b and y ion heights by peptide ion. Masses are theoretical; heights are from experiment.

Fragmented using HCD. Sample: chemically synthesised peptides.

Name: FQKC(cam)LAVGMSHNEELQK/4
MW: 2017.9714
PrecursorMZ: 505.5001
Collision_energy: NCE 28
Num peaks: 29
147.113 11 y1
275.171 6 y2
276.134 10 b2
282.634 2 b4++
339.176 4 b5++
374.694 8 b6++
388.255 5 y3
404.229 1 b3
424.540 3 y11+++
449.225 11 y7++
492.741 22 y8++
517.298 4 y4
558.261 11 y9++
564.260 12 b4
581.955 14 y15+++
586.772 100 y10++
624.642 2 y16+++
636.306 67 y11++
646.341 4 y5
671.825 23 y12++
677.344 8 b5
728.367 4 y13++
748.381 18 b6
760.384 12 y6
808.382 5 y14++
816.369 4 b14++
897.442 5 y7
984.474 8 y8
1172.536 3 y10

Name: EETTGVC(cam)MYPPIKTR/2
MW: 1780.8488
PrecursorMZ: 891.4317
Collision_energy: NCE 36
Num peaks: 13
175.119 12 y1
259.092 11 b2
276.167 11 y2
404.262 10 y3
614.398 12 y5
711.451 100 y6
711.865 2 y12++
874.515 33 y7
1005.555 25 y8
1165.586 60 y9
1264.654 9 y10
1321.676 22 y11
1422.723 3 y12

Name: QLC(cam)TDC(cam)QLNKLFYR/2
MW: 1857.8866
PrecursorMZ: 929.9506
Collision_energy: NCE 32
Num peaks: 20
175.119 55 y1
242.150 29 b2
338.182 43 y2
402.181 21 b3
485.251 76 y3
598.335 64 y4
618.255 19 b5
621.327 43 y9++
678.840 21 y10++
726.430 31 y5
729.364 17 y11++
809.379 100 y12++
840.473 67 y6
865.921 21 y13++
953.557 60 y7
1081.615 52 y8
1241.646 69 y9
1356.673 57 y10
1457.721 79 y11
1617.751 71 y12

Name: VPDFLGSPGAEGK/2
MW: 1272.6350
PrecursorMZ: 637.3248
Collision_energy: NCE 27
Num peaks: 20
147.113 2 y1
197.128 7 b2
204.134 10 y2
312.155 8 b3
333.177 3 y3
404.214 1 y4
459.224 9 b4
558.288 19 y6
572.308 10 b5
587.791 100 y12++
629.329 2 b6
645.320 8 y7
702.342 52 y8
716.361 3 b7
815.426 23 y9
941.473 2 b10
962.494 15 y10
1070.515 4 b11
1077.521 21 y11
1174.574 7 y12

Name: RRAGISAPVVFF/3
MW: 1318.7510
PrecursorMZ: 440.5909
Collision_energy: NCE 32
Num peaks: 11
166.086 25 y1
313.155 14 y2
321.196 2 b6++
356.714 15 b7++
405.241 37 b8++
454.775 100 b9++
504.309 53 b10++
577.843 6 b11++
712.421 5 b7
908.542 9 b9
1007.611 2 b10

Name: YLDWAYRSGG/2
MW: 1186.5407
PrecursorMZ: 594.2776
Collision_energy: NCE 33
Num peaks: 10
220.093 1 y3
277.155 22 b2
376.194 6 y4
392.182 18 b3
539.257 30 y5
610.294 48 y6
649.298 1 b5
796.374 59 y7
911.401 100 y8
1024.485 15 y9

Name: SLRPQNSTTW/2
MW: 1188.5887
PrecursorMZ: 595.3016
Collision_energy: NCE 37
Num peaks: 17
201.123 10 b2
205.097 100 y1
291.672 4 b5++
306.145 65 y2
348.693 10 b6++
357.224 64 b3
392.209 5 b7++
407.193 1 y3
442.733 1 b8++
454.277 2 b4
582.336 38 b5
696.379 47 b6
783.411 32 b7
833.379 1 y7
884.458 37 b8
985.506 31 b9
989.480 7 y8

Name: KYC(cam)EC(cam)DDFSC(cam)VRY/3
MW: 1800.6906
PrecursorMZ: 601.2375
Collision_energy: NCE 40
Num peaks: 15
182.081 80 y1
292.166 8 b2
299.144 4 y4++
338.182 27 y2
437.251 34 y3
452.196 17 b3
581.239 13 b4
597.281 63 y4
684.313 100 y5
741.269 6 b5
831.382 23 y6
856.296 11 b6
946.409 6 y7
971.323 27 b7
1061.436 2 y8

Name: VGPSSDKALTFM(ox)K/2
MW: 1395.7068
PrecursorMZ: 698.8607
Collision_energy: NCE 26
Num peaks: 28
147.113 9 y1
157.097 5 b2
254.150 1 b3
294.148 15 y2
341.182 3 b4
428.214 1 b5
441.217 9 y3
528.773 2 y9++
542.264 12 y4
543.241 5 b6
552.290 2 b11++
572.289 2 y10++
620.816 100 y11++
625.808 5 b12++
649.326 90 y12++
655.348 5 y5
671.336 5 b7
726.385 7 y6
742.373 4 b8
854.480 6 y7
855.457 9 b9
956.505 5 b10
969.507 4 y8
1056.539 6 y9
1103.573 7 b11
1143.571 3 y10
1240.624 2 y11
1250.609 3 b12

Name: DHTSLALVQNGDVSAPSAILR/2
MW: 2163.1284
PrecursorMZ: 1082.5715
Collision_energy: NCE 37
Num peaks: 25
175.119 22 y1
253.093 100 b2
288.203 6 y2
354.141 29 b3
401.287 4 y3
441.173 24 b4
554.257 18 b5
625.294 53 b6
626.302 17 b12++
656.409 25 y6
727.446 9 y7
738.378 23 b7
814.478 16 y8
837.446 9 b8
913.547 47 y9
1028.573 3 y10
1085.595 16 y11
1199.638 21 y12
1327.696 33 y13
1426.765 34 y14
1539.849 21 y15
1610.886 19 y16
1723.970 4 y17
1811.002 9 y18
1912.050 3 y19